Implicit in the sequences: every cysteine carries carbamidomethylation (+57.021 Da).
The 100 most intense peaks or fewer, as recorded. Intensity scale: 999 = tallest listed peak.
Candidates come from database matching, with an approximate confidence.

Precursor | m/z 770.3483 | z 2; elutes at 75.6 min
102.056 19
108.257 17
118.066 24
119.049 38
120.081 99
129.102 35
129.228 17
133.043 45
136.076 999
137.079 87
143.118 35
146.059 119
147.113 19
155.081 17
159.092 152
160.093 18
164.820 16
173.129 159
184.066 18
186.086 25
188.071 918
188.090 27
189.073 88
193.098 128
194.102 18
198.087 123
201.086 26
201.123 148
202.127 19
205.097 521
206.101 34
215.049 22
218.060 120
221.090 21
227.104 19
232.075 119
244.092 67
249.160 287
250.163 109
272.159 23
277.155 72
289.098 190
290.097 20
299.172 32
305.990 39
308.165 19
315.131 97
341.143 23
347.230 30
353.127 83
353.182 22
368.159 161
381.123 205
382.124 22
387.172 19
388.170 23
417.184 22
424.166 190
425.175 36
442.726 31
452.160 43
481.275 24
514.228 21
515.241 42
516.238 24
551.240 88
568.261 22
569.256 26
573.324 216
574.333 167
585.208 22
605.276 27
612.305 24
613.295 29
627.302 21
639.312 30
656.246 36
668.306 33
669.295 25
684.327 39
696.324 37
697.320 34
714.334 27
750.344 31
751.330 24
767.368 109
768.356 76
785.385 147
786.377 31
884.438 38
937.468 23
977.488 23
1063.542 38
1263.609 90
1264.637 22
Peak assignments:
205.097: y1 +W
368.159: y2 +Y
425.175: y3 +G
585.208: y4 +C
656.246: y5 +A
201.123: b2 +TV
272.159: b3 +A
515.241: b5 +NE
714.334: b7 +AQ
785.385: b8 +A
884.438: b9 +V
568.261: b6-H2O
569.256: b6-NH3
696.324: b7-H2O
767.368: b8-H2O
768.356: b8-NH3
937.468: b10-H2O
173.129: a2
299.172: int(QAV)
315.131: int(ANE)
381.123: int(CGY)
452.160: int(ACGY)
102.056: immonium E
133.043: immonium C(cam)
136.076: immonium Y
159.092: immonium W
137.079: immonium Y+i
160.093: immonium W+i
202.127: b2+i
206.101: y1+i
382.124: int(CGY)+i
Putative IDs:
* TVANEAQAVACGYW | 99%
Elemental formula: C67H98N18O22S | Theoretical neutral mass: 1538.6824 Da | Precursor error: -0.2 ppm | Cleavages seen: 10 of 13 | Species: Clostridioides difficile | Neutral mass: 1538.682 Da | Peptide ends: one end was not made by the enzyme | Order not fixed by the main ion series: T1-V2, N4-E5, A6-Q7

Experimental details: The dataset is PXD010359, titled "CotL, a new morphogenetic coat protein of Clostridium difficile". The material is from Clostridioides difficile 630. Experimental condition: strain: 630; material: spores; extract: total spore proteins, urea 8 M. Proteolysis: trypsin. Fragmentation was carried out by HCD, with Q Exactive HF as the instrument.